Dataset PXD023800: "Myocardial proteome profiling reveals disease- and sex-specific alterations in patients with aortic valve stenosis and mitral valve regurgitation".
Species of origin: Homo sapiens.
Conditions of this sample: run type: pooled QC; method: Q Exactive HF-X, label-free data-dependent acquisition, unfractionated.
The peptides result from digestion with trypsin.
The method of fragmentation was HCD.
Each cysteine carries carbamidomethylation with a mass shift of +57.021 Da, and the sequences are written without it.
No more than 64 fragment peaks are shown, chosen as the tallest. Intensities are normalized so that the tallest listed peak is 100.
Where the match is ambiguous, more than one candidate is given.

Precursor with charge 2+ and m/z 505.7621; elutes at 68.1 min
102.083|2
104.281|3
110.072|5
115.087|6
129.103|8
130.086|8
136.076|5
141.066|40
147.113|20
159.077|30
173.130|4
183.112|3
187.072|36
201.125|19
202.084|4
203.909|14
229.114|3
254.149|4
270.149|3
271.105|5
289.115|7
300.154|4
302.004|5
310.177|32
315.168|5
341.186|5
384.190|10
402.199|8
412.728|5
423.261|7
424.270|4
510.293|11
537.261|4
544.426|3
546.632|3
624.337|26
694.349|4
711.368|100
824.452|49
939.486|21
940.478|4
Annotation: 129.103 = y1-H2O, 130.086 = y1-NH3, 136.076 = imm(Y), 147.113 = y1, 159.077 = a2, 173.130 = internal LS-CO, 183.112 = internal LS-H2O, 187.072 = b2, 201.125 = internal LS, 202.084 = internal SN, 271.105 = internal SNS-H2O, 289.115 = internal SNS, 300.154 = b3, 310.177 = y2, 315.168 = internal LSN, 402.199 = internal LSNS, 412.728 = y7^2, 423.261 = y3, 510.293 = y4, 624.337 = y5, 711.368 = y6, 824.452 = y7, 939.486 = y8
ID: ADLSNSLYK (secure, 99%)
Mods: none
Error: +1.6 ppm
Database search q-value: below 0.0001
Protein's organism: Homo sapiens
Observed mass: 1009.510 Da